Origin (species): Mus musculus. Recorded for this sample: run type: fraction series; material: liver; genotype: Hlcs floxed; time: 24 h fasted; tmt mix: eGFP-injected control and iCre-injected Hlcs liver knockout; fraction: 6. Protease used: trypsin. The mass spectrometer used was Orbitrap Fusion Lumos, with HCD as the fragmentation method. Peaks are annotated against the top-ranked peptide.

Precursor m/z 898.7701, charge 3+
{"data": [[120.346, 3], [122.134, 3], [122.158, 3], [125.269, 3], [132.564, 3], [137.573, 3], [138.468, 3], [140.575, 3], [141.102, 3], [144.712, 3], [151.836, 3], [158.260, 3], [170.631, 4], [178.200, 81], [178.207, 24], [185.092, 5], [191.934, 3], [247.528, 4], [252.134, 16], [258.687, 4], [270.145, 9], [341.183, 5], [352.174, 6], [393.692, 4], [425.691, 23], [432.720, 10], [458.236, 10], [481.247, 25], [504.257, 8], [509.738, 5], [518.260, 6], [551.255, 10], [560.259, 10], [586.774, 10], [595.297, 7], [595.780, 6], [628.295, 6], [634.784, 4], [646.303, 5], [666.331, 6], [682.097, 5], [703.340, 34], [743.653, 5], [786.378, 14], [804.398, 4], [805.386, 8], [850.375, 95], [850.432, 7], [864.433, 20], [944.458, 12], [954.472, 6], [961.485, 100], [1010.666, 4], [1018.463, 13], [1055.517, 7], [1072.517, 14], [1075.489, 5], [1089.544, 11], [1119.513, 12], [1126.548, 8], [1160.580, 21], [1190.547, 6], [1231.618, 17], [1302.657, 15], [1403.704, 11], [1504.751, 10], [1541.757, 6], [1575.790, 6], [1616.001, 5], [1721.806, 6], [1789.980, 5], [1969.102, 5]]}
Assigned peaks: y4 (458.24); y5 +H (595.30); y6 +A (666.33); y8 +PT (864.43); y8^2 (432.72); y9 +P (961.49); y9^2 (481.25); y10 +Q (1089.54); y11 +A (1160.58); y12 +A (1231.62); y13 +A (1302.66); y14 +T (1403.70); y15 +T (1504.75); y16 +A (1575.79); b2 +(+229.16)-QC(+57.02) (518.26); b4 +GQ (703.34); b5 +M(+15.99) (850.38); b7 +PA (1018.46); b8 +T (1119.51); b9 +A (1190.55); y9-NH3 (944.46); y10-NH3 (1072.52); b5-CH4SO (786.38); b7-CH4SO (954.47); b8-CH4SO (1055.52); b9-CH4SO (1126.55); b14-CH4SO (1541.76); int(PAT-H2O) (252.13); int(PAT) (270.15); int(PATA) (341.18); int(PPTAH) (504.26)
Proposed peptide: (+229.16)-QC(+57.02)GQM(+15.99)PATATTAAAQPPTAHGPER
Conf.: 99%
Modified residues: a TMT 6/10/11-plex tag on the N-terminus, carbamidomethylation on C2 and oxidation on M5; Molecular formula: C108[13C]4H181N34[15N]O38S2; Calculated monoisotopic mass: 2693.2853 Da; Intensity explained: 64%; Organism: Mus musculus; Order not fixed by the main ion series: Q1-C2, G3-Q4, P6-A7, P17-T18, G21-R24